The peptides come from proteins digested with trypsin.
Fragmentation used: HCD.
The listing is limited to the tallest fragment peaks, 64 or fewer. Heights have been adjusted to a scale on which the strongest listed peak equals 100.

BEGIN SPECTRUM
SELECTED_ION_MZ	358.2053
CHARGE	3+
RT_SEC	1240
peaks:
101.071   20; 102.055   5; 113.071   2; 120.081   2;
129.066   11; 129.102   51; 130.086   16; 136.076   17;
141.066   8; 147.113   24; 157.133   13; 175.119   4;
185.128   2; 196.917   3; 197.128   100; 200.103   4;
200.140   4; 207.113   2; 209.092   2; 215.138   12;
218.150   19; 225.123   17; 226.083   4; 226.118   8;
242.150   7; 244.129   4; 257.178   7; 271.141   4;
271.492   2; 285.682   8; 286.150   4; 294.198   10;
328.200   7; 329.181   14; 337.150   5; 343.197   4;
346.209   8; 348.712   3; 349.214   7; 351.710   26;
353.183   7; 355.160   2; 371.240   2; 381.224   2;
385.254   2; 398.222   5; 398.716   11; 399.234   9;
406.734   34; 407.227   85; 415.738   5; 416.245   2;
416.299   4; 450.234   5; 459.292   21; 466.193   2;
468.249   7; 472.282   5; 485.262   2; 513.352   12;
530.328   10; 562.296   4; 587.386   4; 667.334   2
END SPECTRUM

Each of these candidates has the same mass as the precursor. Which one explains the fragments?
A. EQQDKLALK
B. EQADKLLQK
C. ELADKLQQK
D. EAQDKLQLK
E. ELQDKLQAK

Candidate E: ELQDKLQAK. The b and y ions that match come to 2 for A, 2 for B, 3 for C, 2 for D and 9 for E.

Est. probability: 99%
Fragment matches: 101.071 imm Q, 102.055 a1, 129.102 y1-H2O, 130.086 y1-NH3, 147.113 y1, 200.103 int QA, 200.140 y2-H2O, 215.138 a2, 218.150 y2, 225.123 b2-H2O, 242.150 int LQ, 244.129 int DK, 285.682 y5-NH3^2+, 294.198 y5^2+, 328.200 y3-H2O, 329.181 y3-NH3, 343.197 a3, 346.209 y3, 351.710 y6^2+, 353.183 b3-H2O, 406.734 y7-H2O^2+, 407.227 y7-NH3^2+, 415.738 y7^2+, 459.292 y4, 472.282 y8^2+, 587.386 y5